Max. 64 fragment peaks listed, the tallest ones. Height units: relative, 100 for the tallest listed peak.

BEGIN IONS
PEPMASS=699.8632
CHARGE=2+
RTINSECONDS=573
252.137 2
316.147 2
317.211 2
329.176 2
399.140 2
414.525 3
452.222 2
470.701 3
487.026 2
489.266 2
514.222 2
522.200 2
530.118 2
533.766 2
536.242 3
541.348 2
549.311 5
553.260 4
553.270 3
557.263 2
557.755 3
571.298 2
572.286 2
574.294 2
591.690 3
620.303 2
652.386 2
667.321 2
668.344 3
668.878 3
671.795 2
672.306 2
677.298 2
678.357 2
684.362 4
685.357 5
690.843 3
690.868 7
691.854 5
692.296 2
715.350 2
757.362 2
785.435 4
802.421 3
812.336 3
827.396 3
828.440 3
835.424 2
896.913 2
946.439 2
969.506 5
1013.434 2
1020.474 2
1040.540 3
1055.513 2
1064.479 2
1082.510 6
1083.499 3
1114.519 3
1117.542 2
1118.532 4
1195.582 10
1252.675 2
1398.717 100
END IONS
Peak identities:
317.211 y3
489.266 y5
715.350 y7
828.440 y8
549.311 y10++
684.362 b5
1082.510 b9
1195.582 b10
553.270 b4-H2O
1064.479 b9-H2O
690.868 parent-H2O++
1398.717 parent
Likeliest peptide: [Carbamidomethyl]-EDLRLPEGDLGK 0.55 / ED[Carbamidomethyl]LRLPEGDLGK 0.10 / E[Carbamidomethyl]DLRLPEGDLGK 0.05 / something unlisted 0.30
Positional isomers that this scan does not fully resolve.
Precursor neutral mass: 1397.712 Da

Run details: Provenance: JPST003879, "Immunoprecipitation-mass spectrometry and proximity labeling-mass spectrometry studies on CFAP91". The sample was obtained from Mus musculus. The study asks which proteins interact with or lie close to the radial spoke 3 protein CFAP91 in mouse testis and sperm. Testis lysates from wild-type mice and from Cfap91 knockout mice rescued with a CFAP91-BioID2-3xFLAG transgene were immunoprecipitated with anti-FLAG. Sperm from the same genotypes were biotin-labelled and streptavidin pull-downs were analysed by LC-MS/MS. Sample details: method: nanoLC-MS/MS, timsTOF Pro. The sample was digested using trypsin.